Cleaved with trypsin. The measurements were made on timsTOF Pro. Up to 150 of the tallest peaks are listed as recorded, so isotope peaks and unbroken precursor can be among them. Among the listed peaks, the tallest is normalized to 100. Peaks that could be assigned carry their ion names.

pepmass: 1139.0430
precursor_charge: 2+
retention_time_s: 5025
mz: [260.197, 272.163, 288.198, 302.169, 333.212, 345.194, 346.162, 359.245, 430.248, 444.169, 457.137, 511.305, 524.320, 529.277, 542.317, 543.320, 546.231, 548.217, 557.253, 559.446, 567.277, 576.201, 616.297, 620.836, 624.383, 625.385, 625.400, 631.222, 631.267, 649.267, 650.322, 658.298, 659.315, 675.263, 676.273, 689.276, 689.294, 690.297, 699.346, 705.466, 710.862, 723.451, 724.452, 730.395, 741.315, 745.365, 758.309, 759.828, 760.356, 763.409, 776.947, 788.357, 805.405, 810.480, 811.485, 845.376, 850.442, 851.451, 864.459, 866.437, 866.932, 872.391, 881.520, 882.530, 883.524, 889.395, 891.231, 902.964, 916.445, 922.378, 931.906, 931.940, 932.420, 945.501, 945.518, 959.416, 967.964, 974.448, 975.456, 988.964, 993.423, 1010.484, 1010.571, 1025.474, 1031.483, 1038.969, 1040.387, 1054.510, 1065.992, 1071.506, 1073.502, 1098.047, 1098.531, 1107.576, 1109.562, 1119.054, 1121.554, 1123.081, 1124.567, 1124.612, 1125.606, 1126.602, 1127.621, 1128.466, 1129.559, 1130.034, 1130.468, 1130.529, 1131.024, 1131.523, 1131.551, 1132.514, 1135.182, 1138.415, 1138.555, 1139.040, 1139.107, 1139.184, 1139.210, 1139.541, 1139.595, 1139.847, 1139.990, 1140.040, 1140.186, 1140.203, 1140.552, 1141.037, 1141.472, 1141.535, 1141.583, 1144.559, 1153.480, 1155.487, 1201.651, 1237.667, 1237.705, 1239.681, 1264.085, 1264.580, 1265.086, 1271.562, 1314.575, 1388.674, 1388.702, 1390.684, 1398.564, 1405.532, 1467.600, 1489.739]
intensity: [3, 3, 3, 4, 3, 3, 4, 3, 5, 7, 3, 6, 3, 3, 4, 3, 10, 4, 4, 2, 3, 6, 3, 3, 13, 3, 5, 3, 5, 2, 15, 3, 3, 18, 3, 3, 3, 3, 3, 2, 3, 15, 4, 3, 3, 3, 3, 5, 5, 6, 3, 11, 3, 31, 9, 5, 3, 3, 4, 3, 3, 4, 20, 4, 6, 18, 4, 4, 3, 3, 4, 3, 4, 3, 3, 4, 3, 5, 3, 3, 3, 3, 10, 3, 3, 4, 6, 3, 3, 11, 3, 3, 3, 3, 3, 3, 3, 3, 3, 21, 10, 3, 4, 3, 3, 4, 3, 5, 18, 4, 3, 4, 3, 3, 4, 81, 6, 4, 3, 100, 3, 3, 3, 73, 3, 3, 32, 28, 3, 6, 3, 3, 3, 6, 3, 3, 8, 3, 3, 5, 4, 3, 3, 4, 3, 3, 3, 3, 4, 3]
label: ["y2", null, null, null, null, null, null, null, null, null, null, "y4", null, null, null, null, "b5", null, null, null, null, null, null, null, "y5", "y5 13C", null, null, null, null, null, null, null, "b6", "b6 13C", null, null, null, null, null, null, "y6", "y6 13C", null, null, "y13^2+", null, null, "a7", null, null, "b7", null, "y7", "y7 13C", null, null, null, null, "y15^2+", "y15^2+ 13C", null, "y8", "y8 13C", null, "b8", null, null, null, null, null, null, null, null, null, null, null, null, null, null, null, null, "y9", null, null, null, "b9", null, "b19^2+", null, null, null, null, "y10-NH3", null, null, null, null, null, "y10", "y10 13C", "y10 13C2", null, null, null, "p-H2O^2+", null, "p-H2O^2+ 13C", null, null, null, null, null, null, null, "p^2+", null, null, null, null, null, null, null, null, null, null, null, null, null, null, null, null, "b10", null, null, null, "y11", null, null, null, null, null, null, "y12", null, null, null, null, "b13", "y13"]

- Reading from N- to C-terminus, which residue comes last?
  Lysine, written K.

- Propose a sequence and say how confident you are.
  VEDMAELTC[+47.9847]LNEASVLHNLK, probability 0.90

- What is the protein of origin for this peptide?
  Myosin-10 (MYH10, P35580), residues 87 to 106; the same sequence is also encoded elsewhere (other genes: 1).

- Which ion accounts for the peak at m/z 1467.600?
  m/z 1467.600 is b13: the first 13 residues (VEDMAELTCLNEA), charge 1+.